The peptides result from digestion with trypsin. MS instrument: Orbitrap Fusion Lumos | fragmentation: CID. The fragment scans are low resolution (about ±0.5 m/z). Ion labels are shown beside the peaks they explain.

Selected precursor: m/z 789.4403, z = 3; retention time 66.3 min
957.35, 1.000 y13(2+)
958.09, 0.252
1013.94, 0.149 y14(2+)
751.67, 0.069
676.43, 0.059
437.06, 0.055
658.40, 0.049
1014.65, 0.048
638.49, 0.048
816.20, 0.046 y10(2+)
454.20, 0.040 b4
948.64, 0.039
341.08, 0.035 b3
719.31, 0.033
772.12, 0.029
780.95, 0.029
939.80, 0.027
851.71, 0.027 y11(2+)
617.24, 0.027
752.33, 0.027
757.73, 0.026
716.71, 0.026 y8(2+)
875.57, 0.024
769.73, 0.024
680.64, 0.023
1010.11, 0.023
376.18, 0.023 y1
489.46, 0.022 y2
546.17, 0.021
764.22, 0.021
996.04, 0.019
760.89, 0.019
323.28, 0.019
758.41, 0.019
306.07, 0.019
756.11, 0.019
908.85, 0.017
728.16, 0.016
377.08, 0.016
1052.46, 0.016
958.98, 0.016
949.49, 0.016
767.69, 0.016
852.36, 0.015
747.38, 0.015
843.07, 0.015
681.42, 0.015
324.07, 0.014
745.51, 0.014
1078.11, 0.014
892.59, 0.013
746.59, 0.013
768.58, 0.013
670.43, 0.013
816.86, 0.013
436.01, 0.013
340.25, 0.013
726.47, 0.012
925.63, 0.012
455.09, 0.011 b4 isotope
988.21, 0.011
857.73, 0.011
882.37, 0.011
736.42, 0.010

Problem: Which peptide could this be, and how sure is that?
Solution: NPELPNAAQAQK[+229.1629]EEQLK[+229.1629] (prob. 0.99)

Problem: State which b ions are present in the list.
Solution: b3 and b4.